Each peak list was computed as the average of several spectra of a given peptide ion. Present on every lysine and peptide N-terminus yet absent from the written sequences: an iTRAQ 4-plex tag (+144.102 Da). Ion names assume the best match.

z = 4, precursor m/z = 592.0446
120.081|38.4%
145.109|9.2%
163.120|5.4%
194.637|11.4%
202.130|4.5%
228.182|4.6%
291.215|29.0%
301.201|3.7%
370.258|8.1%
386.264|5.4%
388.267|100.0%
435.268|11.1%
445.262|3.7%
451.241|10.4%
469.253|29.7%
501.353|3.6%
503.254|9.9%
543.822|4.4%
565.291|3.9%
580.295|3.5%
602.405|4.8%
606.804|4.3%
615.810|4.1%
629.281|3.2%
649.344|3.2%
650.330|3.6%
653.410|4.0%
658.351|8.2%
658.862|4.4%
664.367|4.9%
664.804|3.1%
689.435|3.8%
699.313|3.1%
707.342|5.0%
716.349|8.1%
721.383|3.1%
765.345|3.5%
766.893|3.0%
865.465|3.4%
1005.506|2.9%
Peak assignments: 291.22 [y1 +K], 388.27 [y2 +P], 194.64 [y2 2+], 501.35 [y3 +L], 602.41 [y4 +T], 689.44 [y5 +S], 202.13 [b1 +G], 629.28 [b9 2+], 664.80 [b10 2+ +A], 765.35 [b12 2+ +SN], 370.26 [y2-H2O], 469.25 [b4-H3PO4], 1005.51 [b7-H3PO4], 503.25 [b7-H3PO4 2+], 580.30 [b9-H3PO4 2+], 615.81 [b10-H3PO4 2+], 699.31 [b11-H2O 2+], 716.35 [b12-H3PO4 2+], 120.08 [imm(F)], 145.11 [cleaved tag]
Suggested sequence: GPST[Phospho]PKS[Phospho]PGASNFSTLPK
How sure: possible
Lower-ranked matches: GPS[Phospho]TPKS[Phospho]PGASNFSTLPK [possible]
Protein match: Ubiquitin carboxyl-terminal hydrolase 15 (Usp15, Q8R5H1)
Residues: 223-240
Taxon: Mus musculus

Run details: Sample origin: Mus musculus. The experiment used HCD for fragmentation.